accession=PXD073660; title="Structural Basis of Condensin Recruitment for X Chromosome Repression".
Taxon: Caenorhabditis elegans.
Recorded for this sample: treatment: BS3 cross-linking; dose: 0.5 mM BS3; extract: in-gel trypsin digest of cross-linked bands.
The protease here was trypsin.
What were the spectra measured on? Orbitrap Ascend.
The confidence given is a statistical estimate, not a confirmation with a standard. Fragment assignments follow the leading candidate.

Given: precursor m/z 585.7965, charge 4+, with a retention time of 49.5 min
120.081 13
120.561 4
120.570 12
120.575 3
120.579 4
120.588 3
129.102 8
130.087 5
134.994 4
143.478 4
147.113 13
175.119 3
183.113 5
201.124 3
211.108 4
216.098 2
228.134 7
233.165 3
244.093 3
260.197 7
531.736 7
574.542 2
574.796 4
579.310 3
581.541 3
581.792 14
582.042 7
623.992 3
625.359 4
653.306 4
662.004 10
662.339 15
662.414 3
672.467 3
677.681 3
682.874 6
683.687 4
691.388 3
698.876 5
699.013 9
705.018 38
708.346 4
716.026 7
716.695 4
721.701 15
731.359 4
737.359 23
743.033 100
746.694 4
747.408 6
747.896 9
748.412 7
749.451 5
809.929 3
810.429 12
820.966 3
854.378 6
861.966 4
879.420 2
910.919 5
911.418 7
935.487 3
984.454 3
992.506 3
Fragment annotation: 147.11: y1 +K, 260.20: y2 +I, 662.41: y6, 749.45: y7 +S, 625.36: y11 2+, 682.87: y12 2+ +D, 861.97: y15 2+ +TKE, 935.49: y16 2+ +M(ox), 623.99: y16 3+, 992.51: y17 2+ +N, 662.00: y17 3+, 705.02: y18 3+ +E, 743.03: y19 3+ +N, 228.13: b2 +IN, 910.92: b16 2+, 129.10: y1-H2O, 130.09: y1-NH3, 211.11: b2-NH3, 581.54: parent-NH3 4+, 183.11: internal IS-H2O, 201.12: internal IS, 216.10: internal NE-CO, 244.09: internal NE, 120.08: imm F, 662.34: y17 3+ isotope, 911.42: b16 2+ isotope
Proposed peptides:
- INENM(ox)TKEDRAC(cam)ISAALFIK: 99%
Elemental formula: C99H166N28O33S2 | Monoisotopic mass: 2339.1614 Da | Mass error: -1.9 ppm | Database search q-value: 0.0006 | Protein: Condensin complex subunit capg-1 (capg-1, G5EFJ4) | Protein's organism: Caenorhabditis elegans | Residues the ladder does not order: T6-E8, R10-I13, L17-F18